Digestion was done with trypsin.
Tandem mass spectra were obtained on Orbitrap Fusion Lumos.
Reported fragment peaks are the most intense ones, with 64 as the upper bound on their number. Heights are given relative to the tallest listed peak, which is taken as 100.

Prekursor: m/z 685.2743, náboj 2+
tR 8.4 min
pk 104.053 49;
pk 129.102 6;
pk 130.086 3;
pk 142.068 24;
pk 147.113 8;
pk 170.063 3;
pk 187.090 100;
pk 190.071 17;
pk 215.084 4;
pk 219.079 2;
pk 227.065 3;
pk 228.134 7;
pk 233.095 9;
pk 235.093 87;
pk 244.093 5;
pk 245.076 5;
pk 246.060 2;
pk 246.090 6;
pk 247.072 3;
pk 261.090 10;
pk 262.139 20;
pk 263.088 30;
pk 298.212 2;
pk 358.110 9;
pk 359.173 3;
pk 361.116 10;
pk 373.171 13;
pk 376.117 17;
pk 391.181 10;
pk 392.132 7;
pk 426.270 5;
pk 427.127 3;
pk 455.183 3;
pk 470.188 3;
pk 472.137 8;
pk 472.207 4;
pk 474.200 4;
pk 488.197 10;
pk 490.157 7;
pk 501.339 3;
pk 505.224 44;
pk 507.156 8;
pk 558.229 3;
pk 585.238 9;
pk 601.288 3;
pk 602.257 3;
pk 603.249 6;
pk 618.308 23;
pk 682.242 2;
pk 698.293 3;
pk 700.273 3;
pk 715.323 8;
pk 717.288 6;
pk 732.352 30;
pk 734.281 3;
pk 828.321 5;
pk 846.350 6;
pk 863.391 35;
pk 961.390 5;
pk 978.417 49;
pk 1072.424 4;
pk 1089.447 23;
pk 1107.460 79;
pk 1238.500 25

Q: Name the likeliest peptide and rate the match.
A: MMEDMNLNEDK (confidence 0.99)

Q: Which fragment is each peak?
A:
- a2, 235.093
- y9, 1107.460
- Imm-M, 104.053
- y8, 978.417
- y4, 505.224
- y7, 863.391
- b2, 263.088
- y6, 732.352
- y10, 1238.500
- y5, 618.308
- y9-H2O, 1089.447
- y2, 262.139
- int(MED), 376.117
- y3-H2O, 373.171
- y3, 391.181
- int(ME), 261.090
- y4-NH3, 488.197
- int(DMN), 361.116
- int(ME-CO), 233.095
- y6-NH3, 715.323
- b4, 507.156
- y1, 147.113
- int(NL), 228.134
- int(EDMN), 490.157
- b3, 392.132
- y1-H2O, 129.102
- int(MN), 246.090
- int(NE), 244.093
- b2-H2O, 245.076
- y8-NH3, 961.390
- int(LNED), 472.207
- int(DMNL), 474.200
- y1-NH3, 130.086
- int(DM), 247.072
- y5-NH3, 601.288
- int(MNL), 359.173
- int(DM-CO), 219.079

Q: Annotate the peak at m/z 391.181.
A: The annotation at m/z 391.181 is y3, which stands for the last 3 residues (EDK), charge 1+.